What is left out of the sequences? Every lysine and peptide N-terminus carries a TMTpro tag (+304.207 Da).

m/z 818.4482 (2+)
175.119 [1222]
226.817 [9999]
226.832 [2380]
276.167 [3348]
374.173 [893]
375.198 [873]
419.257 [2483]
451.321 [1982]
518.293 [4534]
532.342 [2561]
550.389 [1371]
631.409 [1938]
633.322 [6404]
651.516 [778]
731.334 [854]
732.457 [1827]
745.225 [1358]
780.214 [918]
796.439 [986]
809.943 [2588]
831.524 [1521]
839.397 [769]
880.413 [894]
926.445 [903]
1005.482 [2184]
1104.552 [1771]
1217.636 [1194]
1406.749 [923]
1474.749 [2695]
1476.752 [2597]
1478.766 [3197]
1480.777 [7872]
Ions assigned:
y1	175.12
y2	276.17
y4	518.29
y5	633.32
y9	1005.48
y10	1104.55
y11	1217.64
b1	419.26
b2	532.34
b3	631.41
b4	732.46
b5	831.52
Proposed peptide: NIVTVGN[+0.9840]DIETR
ID confidence: very high, 99%
Formula: C63[13C]7H119N17[15N]2O25
Monoisotopic mass: 1634.8800 Da
Error: +1.1 ppm
Share of listed intensity explained: 41%
Bond coverage: 9 of 11
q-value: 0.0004
Order not fixed by the main ion series: G6-N7, I9-E10

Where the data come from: Digestion: trypsin. The spectra were recorded on Orbitrap Fusion Lumos.